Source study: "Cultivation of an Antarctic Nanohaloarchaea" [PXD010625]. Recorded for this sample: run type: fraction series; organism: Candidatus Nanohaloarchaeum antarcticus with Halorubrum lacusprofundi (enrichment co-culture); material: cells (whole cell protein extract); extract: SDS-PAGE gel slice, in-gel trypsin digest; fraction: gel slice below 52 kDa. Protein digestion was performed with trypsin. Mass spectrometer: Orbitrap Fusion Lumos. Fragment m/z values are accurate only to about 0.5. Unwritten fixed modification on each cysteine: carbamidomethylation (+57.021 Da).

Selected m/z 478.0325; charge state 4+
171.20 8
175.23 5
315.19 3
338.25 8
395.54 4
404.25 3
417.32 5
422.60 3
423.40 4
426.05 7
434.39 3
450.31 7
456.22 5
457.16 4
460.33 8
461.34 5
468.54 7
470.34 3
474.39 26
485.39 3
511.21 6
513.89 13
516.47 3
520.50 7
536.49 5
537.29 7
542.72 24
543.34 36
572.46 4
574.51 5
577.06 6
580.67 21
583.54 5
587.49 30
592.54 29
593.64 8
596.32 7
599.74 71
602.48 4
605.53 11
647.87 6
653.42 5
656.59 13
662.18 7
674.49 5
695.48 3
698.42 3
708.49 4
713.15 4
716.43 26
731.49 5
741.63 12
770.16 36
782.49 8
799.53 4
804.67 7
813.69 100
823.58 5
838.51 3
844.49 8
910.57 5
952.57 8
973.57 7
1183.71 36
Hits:
1) IGLSGGLKPIEKEIGIER [0.99]
PTMs: none | Theoretical neutral mass: 1908.1044 Da | Precursor mass error: -1.8 ppm | Share of listed intensity explained: 66% | Backbone bonds with an ion: 16 of 17 | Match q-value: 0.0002 | Precursor neutral mass: 1908.101 Da | Order not fixed by the main ion series: I16-E17
Interpreted peaks: 813.69: y15++; 599.74: y17+++; 1183.71: y10; 770.16: y14++; 587.49: y5; 592.54: y10++; 716.43: y6; 474.39: y4; 542.72: y15+++; 580.67: y16+++; 656.59: y11++; 513.89: y14+++; 741.63: y13++; 171.20: b2; 844.49: y7; 662.18: b13++; 973.57: y8; 175.23: y1; 823.58: b9; 417.32: y3; 713.15: y12++; 708.49: b8-H2O; 485.39: b6